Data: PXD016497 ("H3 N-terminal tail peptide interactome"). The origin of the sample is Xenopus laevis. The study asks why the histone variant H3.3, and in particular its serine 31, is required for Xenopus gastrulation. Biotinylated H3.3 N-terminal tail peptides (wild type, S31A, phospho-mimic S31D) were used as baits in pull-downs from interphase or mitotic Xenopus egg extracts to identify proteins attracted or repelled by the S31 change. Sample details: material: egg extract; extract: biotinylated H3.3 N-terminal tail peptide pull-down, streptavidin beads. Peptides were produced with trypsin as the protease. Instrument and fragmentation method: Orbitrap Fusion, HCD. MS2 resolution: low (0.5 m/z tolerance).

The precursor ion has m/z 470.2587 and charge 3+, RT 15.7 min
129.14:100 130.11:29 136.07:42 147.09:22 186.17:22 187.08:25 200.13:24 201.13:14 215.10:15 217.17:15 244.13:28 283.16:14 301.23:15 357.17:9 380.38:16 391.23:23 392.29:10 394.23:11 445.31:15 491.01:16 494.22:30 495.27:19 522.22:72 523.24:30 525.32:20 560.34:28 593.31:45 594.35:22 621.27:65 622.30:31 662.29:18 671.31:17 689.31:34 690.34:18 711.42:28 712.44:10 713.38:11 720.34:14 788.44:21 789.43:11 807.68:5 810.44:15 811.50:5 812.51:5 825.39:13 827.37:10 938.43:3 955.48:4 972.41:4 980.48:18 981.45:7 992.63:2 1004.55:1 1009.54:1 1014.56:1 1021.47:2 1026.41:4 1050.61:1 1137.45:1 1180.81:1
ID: RFSMVVEDGKIK (almost certain, 99%)
Modifications: none | Formula: C62H105N17O18S | Calculated mass: 1407.7544 Da | Precursor mass error: -0.1 ppm | Matched intensity: 52% | Bond coverage: 8 of 11 | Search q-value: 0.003 | Residues whose order the peaks leave open: R1-S3, K10-I11
Peak identities:
129.14 100 a1 or y1-H2O
130.11 29 ?
136.07 42 ?
147.09 22 y1
186.17 22 ?
187.08 25 ?
200.13 24 ?
201.13 14 ?
215.10 15 ?
217.17 15 ?
244.13 28 ?
283.16 14 ?
301.23 15 ?
357.17 9 ?
380.38 16 ?
391.23 23 b3
392.29 10 ?
394.23 11 ?
445.31 15 y4
491.01 16 ?
494.22 30 a4
495.27 19 ?
522.22 72 b4
523.24 30 b4 13C
525.32 20 ?
560.34 28 y5
593.31 45 a5
594.35 22 ?
621.27 65 b5
622.30 31 b5 13C
662.29 18 ?
671.31 17 y6-H2O
689.31 34 y6
690.34 18 y6 13C
711.42 28 ?
712.44 10 ?
713.38 11 ?
720.34 14 b6
788.44 21 y7
789.43 11 y7 13C
807.68 5 ?
810.44 15 ?
811.50 5 ?
812.51 5 ?
825.39 13 ?
827.37 10 ?
938.43 3 ?
955.48 4 ?
972.41 4 ?
980.48 18 ?
981.45 7 ?
992.63 2 ?
1004.55 1 ?
1009.54 1 ?
1014.56 1 ?
1021.47 2 b9
1026.41 4 ?
1050.61 1 ?
1137.45 1 ?
1180.81 1 ?